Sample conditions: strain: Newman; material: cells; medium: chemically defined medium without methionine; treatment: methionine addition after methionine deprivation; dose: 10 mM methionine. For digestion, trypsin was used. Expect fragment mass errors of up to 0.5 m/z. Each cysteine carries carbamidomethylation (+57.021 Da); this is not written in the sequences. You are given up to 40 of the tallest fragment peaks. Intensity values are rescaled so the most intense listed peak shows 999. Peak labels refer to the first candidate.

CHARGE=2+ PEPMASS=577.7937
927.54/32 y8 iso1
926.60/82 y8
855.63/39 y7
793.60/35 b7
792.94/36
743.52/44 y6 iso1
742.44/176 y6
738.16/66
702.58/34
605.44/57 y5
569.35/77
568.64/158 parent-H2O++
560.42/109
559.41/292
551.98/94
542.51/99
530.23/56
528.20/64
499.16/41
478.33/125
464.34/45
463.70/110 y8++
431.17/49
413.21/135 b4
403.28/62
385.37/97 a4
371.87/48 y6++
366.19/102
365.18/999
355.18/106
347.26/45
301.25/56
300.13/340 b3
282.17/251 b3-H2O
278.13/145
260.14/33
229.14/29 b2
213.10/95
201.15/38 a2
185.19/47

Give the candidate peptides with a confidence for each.
VEALHENSQK (almost certain, 99%)